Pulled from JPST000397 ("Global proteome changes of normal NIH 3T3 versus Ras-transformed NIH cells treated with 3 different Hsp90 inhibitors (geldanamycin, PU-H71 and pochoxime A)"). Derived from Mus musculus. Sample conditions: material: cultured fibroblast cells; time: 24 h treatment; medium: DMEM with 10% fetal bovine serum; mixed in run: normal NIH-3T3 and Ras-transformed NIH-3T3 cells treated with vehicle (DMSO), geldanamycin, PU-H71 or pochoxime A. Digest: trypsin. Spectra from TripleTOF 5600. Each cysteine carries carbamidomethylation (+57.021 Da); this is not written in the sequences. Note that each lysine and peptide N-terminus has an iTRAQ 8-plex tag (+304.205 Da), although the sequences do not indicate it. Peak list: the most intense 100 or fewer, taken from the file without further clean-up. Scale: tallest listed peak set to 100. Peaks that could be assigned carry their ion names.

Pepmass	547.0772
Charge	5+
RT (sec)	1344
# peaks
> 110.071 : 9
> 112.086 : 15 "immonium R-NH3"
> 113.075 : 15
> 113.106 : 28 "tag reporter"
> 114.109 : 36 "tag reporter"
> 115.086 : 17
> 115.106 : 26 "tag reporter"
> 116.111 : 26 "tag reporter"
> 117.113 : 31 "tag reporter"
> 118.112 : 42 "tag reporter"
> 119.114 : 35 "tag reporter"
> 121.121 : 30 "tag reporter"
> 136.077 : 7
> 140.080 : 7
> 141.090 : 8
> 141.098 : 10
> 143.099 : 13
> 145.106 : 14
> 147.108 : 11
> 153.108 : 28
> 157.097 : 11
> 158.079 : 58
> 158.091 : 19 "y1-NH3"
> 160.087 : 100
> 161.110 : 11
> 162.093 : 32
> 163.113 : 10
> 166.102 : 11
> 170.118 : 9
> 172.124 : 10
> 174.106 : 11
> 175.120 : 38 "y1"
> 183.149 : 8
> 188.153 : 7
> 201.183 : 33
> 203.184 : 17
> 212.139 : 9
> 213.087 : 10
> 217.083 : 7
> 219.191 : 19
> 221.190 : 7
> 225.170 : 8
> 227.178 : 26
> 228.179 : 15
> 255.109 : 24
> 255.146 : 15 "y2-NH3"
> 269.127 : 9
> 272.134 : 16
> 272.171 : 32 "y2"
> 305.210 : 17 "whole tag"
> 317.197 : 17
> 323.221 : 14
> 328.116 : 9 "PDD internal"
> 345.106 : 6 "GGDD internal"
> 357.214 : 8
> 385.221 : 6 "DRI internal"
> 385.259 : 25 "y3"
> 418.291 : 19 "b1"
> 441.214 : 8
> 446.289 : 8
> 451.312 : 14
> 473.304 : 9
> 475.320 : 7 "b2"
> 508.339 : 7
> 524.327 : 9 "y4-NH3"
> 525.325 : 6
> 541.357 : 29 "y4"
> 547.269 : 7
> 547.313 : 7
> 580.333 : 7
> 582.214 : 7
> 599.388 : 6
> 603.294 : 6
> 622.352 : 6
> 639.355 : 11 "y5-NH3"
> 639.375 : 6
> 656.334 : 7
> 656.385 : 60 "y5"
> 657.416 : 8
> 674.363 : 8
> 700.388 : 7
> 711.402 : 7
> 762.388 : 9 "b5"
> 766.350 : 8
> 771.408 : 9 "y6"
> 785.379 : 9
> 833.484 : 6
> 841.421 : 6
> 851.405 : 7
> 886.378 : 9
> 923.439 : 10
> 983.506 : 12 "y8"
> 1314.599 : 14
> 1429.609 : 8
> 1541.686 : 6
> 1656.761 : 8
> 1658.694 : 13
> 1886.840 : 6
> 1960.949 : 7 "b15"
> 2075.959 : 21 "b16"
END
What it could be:
1) LGGDDEERESSLRPDDDRIPR, firm, 99%
Modifications: only the fixed ones | Precursor error: +0.7 ppm | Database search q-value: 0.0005 | Observed mass: 2730.350 Da | Order not fixed by the main ion series: G3-D5, E6-R13, P14-D15